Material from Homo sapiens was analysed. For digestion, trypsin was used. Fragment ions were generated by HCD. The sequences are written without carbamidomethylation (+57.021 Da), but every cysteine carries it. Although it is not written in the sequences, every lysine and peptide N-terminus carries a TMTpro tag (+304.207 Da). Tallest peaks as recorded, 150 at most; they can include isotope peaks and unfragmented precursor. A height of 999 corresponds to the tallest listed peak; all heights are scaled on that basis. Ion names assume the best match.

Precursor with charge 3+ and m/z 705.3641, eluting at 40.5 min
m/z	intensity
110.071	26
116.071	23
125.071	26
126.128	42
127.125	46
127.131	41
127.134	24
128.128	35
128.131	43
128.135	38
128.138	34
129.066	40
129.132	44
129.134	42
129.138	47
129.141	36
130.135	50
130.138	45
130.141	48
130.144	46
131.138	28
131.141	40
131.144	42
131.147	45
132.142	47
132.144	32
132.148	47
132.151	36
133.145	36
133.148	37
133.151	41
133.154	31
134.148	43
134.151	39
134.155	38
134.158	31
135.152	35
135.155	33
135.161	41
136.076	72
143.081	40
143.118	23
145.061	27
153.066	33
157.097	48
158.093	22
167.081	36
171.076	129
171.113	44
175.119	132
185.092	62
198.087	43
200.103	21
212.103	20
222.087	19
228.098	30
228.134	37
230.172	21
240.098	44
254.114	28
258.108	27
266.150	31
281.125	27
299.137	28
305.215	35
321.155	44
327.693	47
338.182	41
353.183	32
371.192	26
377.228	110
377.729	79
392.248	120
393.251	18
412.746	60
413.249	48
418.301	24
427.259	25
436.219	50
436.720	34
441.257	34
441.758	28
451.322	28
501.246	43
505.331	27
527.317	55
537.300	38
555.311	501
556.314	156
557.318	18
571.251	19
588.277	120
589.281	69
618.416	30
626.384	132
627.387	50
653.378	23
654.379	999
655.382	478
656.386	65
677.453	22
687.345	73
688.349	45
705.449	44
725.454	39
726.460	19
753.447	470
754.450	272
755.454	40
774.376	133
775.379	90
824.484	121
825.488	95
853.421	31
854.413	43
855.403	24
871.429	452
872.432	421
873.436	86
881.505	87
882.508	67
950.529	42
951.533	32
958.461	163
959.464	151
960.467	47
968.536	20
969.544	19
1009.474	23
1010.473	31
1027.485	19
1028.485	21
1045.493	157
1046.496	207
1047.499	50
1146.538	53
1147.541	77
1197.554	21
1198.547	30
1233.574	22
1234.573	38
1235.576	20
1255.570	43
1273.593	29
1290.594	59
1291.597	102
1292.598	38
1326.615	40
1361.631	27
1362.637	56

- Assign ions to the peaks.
  126.128 [reporter], 127.125 [reporter], 127.131 [reporter], 127.134 [reporter], 128.128 [reporter], 128.131 [reporter], 128.135 [reporter], 128.138 [reporter], 129.066 [internal-AG], 129.132 [reporter], 129.134 [reporter], 129.138 [reporter], 129.141 [reporter], 130.135 [reporter], 130.138 [reporter], 130.141 [reporter], 130.144 [reporter], 131.138 [reporter], 131.141 [reporter], 131.144 [reporter], 131.147 [reporter], 132.142 [reporter], 132.144 [reporter], 132.148 [reporter], 132.151 [reporter], 133.145 [reporter], 133.148 [reporter], 133.151 [reporter], 133.154 [reporter], 134.148 [reporter], 134.151 [reporter], 134.155 [reporter], 134.158 [reporter], 135.152 [reporter], 135.155 [reporter], 135.161 [reporter], 136.076 [immonium Y], 143.118 [internal-VA-28], 145.061 [internal-GS], 157.097 [internal-SP-28], 158.093 [y1-17], 167.081 [internal-SP-18], 171.113 [internal-VA], 175.119 [y1], 185.092 [internal-SP], 228.134 [internal-VAG], 305.215 [intact tag], 321.155 [y2-17], 338.182 [y2], 371.192 [internal-SPSV], 392.248 [b1], 393.251 [b1 isotope], 436.219 [y7^2+], 436.720 [y7^2+ isotope], 501.246 [y3], 527.317 [a2], 537.300 [b2-18], 555.311 [b2], 556.314 [b2 isotope], 557.318 [b2 2nd isotope], 571.251 [y4-17], 588.277 [y4], 589.281 [y4 isotope], 626.384 [a3], 627.387 [a3 isotope], 654.379 [b3], 655.382 [b3 isotope], 656.386 [b3 2nd isotope], 687.345 [y5], 688.349 [y5 isotope], 725.454 [a4], 726.460 [a4 isotope], 753.447 [b4], 754.450 [b4 isotope], 755.454 [b4 2nd isotope], 774.376 [y6], 775.379 [y6 isotope], 824.484 [b5], 825.488 [b5 isotope], 853.421 [y7-18], 871.429 [y7], 872.432 [y7 isotope], 873.436 [y7 2nd isotope], 881.505 [b6], 882.508 [b6 isotope], 950.529 [b7-18], 951.533 [b7-18 isotope], 958.461 [y8], 959.464 [y8 isotope], 960.467 [y8 2nd isotope], 968.536 [b7], 969.544 [b7 isotope], 1027.485 [y9-18], 1028.485 [y9-18 isotope], 1045.493 [y9], 1146.538 [y10], 1233.574 [y11], 1290.594 [y12], 1361.631 [y13]

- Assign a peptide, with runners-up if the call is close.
  SYVVAGSTSSPSVSYYR
Reliability: 99%

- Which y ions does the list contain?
  y1, y2, y3, y4, y5, y6, y7, y8, y9, y10, y11, y12 and y13.

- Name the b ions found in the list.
  b1, b2, b3, b4, b5, b6 and b7.

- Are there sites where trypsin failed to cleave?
  No missed sites.

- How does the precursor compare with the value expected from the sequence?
  Against the calculated m/z of 705.3624, the error is +2.5 ppm.